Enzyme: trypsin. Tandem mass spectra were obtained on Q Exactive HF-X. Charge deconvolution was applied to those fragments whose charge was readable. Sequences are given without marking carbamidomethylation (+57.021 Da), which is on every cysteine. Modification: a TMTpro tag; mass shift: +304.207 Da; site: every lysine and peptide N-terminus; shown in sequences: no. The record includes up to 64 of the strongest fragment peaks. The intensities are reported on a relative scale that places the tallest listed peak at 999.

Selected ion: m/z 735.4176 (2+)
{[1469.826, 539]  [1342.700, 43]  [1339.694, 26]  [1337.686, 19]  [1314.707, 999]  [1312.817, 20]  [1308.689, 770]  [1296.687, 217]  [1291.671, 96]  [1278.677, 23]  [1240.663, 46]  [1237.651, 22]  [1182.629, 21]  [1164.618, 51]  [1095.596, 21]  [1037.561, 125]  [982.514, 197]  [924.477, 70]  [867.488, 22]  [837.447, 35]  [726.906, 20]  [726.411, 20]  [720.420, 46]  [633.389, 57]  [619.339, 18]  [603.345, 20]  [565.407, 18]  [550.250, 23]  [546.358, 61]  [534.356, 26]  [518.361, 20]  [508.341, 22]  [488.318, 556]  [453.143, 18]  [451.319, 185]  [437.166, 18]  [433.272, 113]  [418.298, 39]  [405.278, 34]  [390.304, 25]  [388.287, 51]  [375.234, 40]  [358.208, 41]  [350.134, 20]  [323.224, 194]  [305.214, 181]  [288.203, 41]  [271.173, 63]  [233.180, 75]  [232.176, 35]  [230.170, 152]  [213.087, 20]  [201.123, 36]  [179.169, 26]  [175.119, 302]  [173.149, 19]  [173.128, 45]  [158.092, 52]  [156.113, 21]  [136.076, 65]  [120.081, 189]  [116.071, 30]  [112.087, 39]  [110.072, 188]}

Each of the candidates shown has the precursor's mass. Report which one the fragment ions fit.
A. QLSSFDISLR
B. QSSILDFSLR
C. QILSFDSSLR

Answer: A
b and y ions matched to peaks: 16 for A, 8 for B and 9 for C.

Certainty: 99%
Annotated peaks: 175.119 [y1], 288.203 [y2], 375.234 [y3], 488.318 [y4], 603.345 [y5], 837.447 [y7], 924.477 [y8], 1037.561 [y9], 433.272 [b1], 546.358 [b2], 633.389 [b3], 720.420 [b4], 867.488 [b5], 982.514 [b6], 1095.596 [b7], 1182.629 [b8], 158.092 [y1-17], 271.173 [y2-17], 358.208 [y3-17], 1164.618 [b8-18], 1278.677 [b9-17], 405.278 [a1], 518.361 [a2], 726.411 [precursor-18^2], 726.906 [precursor-17^2], 1469.826 [precursor], 350.134 [internal SFD], 437.166 [internal SSFD], 112.087 [immonium R-17], 120.081 [immonium F], 305.214 [intact tag]